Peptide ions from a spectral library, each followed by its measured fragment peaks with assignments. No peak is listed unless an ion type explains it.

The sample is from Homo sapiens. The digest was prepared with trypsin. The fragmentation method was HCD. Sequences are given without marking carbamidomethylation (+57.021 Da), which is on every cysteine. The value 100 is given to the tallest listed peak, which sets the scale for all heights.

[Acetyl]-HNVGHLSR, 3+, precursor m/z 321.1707
110.0713 <100%>(H immonium) 112.0867 <2%>(R-NH3 immonium)
152.0819 <82%>(a1) 158.0918 <3%>(y1-NH3)
167.0921 <2%>(internal GH-CO) 175.1190 <18%>(y1)
180.0773 <4%>(b1) 186.1240 <17%>(internal NV-CO)
195.0877 <3%>(internal GH) 201.1225 <2%>(internal LS)
214.1182 <3%>(internal NV) 223.1544 <2%>(internal HL-CO)
245.1244 <8%>(y2-NH3) 251.1502 <3%>(internal HL)
256.6509 <29%>(y4++) 262.1513 <48%>(y2)
266.1245 <3%>(a2) 276.1094 <8%>(b2-H2O)
285.1615 <14%>(y5++) 294.1186 <18%>(b2)
315.1669 <15%>(precursor-H2O+++) 334.6955 <8%>(y6++)
357.2241 <5%>(y3-H2O) 358.2080 <3%>(y3-NH3)
365.1935 <3%>(a3) 375.1797 <5%>(b3-H2O)
375.2356 <90%>(y3) 383.2003 <4%>(y7-NH3++)
391.7156 <7%>(y7++) 393.1877 <9%>(b3)
432.1991 <18%>(b4-H2O) 450.2097 <40%>(b4)
512.2956 <13%>(y4) 559.2737 <3%>(a5)
569.3157 <27%>(y5) 587.2698 <6%>(b5)
Posterior probability: 0.99